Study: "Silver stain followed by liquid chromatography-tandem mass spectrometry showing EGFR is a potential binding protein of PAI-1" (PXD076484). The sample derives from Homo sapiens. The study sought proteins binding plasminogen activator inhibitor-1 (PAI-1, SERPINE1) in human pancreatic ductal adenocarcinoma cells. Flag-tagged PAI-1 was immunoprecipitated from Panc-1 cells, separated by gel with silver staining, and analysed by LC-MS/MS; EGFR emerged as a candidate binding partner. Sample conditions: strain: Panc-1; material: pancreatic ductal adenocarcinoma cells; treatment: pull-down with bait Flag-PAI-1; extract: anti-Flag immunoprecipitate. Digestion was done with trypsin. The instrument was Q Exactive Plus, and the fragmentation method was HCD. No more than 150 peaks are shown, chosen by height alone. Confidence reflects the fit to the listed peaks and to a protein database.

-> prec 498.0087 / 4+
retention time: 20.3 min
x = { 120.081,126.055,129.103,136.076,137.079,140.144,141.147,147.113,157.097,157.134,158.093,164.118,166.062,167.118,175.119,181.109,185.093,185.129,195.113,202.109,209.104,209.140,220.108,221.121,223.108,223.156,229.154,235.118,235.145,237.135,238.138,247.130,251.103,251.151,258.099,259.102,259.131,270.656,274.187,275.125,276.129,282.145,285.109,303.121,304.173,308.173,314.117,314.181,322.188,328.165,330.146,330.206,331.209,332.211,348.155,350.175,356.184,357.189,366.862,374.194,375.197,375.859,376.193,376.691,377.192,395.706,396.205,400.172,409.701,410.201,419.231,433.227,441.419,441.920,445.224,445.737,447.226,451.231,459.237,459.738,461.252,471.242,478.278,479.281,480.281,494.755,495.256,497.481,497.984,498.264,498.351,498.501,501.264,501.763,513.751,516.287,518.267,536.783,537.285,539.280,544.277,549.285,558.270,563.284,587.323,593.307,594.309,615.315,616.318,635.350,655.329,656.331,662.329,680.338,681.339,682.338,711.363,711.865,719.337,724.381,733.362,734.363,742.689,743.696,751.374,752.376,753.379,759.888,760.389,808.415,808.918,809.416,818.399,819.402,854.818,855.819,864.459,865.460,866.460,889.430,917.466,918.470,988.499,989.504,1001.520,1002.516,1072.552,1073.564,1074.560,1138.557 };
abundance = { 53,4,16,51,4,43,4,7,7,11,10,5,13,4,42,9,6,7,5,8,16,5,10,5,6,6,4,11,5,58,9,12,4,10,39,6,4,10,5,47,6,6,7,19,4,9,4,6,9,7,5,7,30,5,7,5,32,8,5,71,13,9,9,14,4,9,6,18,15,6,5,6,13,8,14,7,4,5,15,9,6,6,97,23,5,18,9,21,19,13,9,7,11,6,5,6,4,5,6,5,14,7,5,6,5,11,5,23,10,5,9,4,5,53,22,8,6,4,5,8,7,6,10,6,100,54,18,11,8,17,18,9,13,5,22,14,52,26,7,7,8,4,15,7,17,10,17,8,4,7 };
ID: VHHPPSYVAHLASDFGVR
Probability correct: 0.99
Theoretical neutral mass: 1988.0017 Da
Precursor mass error: +2.0 ppm
Cleavages seen: 16 of 17
Protein: Plasminogen activator inhibitor 1 (SERPINE1, P05121)
Location: 24-41
Species: Homo sapiens
Specificity: one end was not made by the enzyme
Stretches of unproven order: V1-H2
Interpreted peaks:
- imm F, 120.081
- internal GV-CO, 129.103
- imm Y, 136.076
- imm Y iso1, 137.079
- internal GV, 157.097
- internal LA-CO, 157.134
- y1-NH3, 158.093
- internal PP-CO, 167.118
- y1, 175.119
- internal AH-CO, 181.109
- internal PS, 185.093
- internal LA, 185.129
- internal PP, 195.113
- internal AH, 209.104
- a2, 209.140
- internal SY-CO, 223.108
- internal HL-CO, 223.156
- internal HP, 235.118
- b2, 237.135
- b2 iso1, 238.138
- internal HH-CO, 247.130
- internal SY, 251.103
- internal HL, 251.151
- y2, 274.187
- internal HH, 275.125
- internal HH iso1, 276.129
- internal PPS, 282.145
- internal VAH, 308.173
- y3-NH3, 314.181
- internal AHL, 322.188
- b6++, 328.165
- internal PSY-H2O, 330.146
- y3, 331.209
- y3 iso1, 332.211
- internal PSY, 348.155
- b3-H2O, 356.184
- b3-H2O iso1, 357.189
- b3, 374.194
- b3 iso1, 375.197
- b10+++, 375.859
- y7++, 376.193
- b7++, 409.701
- b7++ iso1, 410.201
- internal PSYV, 447.226
- b8++, 459.237
- b8++ iso1, 459.738
- y4-NH3, 461.252
- b4, 471.242
- y4, 478.278
- y4 iso1, 479.281
- y4 iso2, 480.281
- b9++, 494.755
- b9++ iso1, 495.256
- y9++, 501.264
- y9++ iso1, 501.763
- y10++, 536.783
- y15+++, 539.280
- internal PPSYV, 544.277
- b10++, 563.284
- y5, 593.307
- y5 iso1, 594.309
- internal PPSYVA, 615.315
- internal PPSYVA iso1, 616.318
- b6, 655.329
- b6 iso1, 656.331
- y6-H2O, 662.329
- y6, 680.338
- y6 iso1, 681.339
- y6 iso2, 682.338
- y13++, 711.363
- y13++ iso1, 711.865
- y7-H2O, 733.362
- y7-H2O iso1, 734.363
- y7, 751.374
- y7 iso1, 752.376
- y7 iso2, 753.379
- y14++, 759.888
- y14++ iso1, 760.389
- y15++, 808.415
- y15++ iso1, 808.918
- y15++ iso2, 809.416
- b7, 818.399
- b7 iso1, 819.402
- y8, 864.459
- y8 iso1, 865.460
- y8 iso2, 866.460
- b8, 917.466
- b8 iso1, 918.470
- b9, 988.499
- b9 iso1, 989.504
- y9, 1001.520
- y9 iso1, 1002.516
- y10, 1072.552
- y10 iso1, 1073.564
- y10 iso2, 1074.560